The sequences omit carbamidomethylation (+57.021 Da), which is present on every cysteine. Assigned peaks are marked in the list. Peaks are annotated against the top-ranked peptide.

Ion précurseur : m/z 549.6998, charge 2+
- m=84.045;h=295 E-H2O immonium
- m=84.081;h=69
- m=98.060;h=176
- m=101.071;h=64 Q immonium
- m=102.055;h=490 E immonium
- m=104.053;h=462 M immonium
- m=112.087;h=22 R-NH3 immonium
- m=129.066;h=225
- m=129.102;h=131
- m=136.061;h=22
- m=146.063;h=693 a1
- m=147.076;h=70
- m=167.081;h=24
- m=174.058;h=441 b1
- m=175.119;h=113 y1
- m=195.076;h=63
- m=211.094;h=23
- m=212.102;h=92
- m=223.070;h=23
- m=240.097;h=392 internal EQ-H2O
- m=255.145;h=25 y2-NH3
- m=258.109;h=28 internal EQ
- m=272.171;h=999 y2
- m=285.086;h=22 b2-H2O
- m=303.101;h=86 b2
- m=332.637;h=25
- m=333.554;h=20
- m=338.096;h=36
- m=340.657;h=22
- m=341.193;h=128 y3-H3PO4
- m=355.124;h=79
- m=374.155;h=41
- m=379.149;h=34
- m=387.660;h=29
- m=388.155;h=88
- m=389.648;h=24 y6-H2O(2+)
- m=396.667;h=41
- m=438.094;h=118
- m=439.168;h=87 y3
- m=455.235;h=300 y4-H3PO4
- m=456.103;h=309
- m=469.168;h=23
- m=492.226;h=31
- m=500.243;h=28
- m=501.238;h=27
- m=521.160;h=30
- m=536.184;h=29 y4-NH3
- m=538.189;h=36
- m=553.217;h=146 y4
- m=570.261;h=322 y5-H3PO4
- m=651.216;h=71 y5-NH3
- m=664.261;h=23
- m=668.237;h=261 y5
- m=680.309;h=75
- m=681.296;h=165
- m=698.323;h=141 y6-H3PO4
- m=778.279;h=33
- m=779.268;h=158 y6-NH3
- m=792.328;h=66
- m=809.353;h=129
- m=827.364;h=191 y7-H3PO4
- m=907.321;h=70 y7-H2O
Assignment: [+42.0106]-MEQDNS[+79.9663]PR (firm)
Calculated monoisotopic mass: 1097.3849 Da
Share of listed intensity explained: 71%
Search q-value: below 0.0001
Observed mass: 1097.385 Da
Residues the ladder does not order: none

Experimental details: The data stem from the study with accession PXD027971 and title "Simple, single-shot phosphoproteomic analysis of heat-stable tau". The study covers Macaca mulatta and Rattus norvegicus. Sample details: material: dorsolateral prefrontal cortex; time: 25.3 years of age; age group: aged; extract: heat-stable fraction, TiO2 phosphopeptide enrichment. Digested with trypsin. Spectrometer: Q Exactive.